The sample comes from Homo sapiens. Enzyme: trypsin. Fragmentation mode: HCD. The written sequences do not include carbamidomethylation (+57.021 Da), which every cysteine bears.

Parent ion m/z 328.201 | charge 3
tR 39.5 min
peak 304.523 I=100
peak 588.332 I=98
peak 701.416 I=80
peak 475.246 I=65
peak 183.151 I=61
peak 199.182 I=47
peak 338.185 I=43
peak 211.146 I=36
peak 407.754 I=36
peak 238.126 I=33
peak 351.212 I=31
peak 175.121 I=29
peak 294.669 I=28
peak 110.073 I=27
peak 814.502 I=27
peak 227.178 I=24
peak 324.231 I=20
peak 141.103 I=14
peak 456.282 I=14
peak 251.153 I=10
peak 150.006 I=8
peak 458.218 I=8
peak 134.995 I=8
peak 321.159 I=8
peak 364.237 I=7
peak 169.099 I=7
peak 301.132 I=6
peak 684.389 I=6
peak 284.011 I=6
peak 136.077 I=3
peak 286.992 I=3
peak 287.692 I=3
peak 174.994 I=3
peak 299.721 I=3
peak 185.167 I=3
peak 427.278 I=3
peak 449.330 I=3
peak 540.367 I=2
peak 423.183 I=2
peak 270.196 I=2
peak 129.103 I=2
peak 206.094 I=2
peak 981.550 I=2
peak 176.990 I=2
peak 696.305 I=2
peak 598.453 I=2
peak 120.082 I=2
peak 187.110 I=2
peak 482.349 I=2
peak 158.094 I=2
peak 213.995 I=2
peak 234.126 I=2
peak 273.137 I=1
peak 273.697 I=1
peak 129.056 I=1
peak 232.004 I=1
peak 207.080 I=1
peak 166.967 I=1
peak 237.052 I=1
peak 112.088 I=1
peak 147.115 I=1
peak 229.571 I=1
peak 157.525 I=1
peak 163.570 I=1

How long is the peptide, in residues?
8 residues.

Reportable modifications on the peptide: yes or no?
No modification to report.

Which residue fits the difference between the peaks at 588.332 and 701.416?
The peaks are 113.084 apart, matching leucine or isoleucine (L/I) with residue mass 113.084.

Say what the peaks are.
| m/z | ion |
|---|---|
| 110.073 | imm. H |
| 112.088 | imm. R-NH3 |
| 136.077 | imm. Y |
| 141.103 | a2 |
| 158.094 | y1-NH3 |
| 169.099 | b2 |
| 175.121 | y1 |
| 183.151 | internal-PL-CO |
| 199.182 | internal-LL-CO |
| 211.146 | internal-PL |
| 227.178 | internal-LL |
| 238.126 | y3^2+ |
| 251.153 | internal-LH |
| 273.137 | internal-HY-CO |
| 294.669 | y4^2+ |
| 301.132 | internal-HY |
| 304.523 | y7^3+ |
| 321.159 | y2-NH3 |
| 324.231 | internal-PLL |
| 338.185 | y2 |
| 351.212 | y5^2+ |
| 364.237 | internal-LLH |
| 407.754 | y6^2+ |
| 456.282 | y7^2+ |
| 458.218 | y3-NH3 |
| 475.246 | y3 |
| 588.332 | y4 |
| 684.389 | y5-NH3 |
| 701.416 | y5 |
| 814.502 | y6 |

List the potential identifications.
APLLLHYR
P(correct): 0.99
Other possibilities: none in contention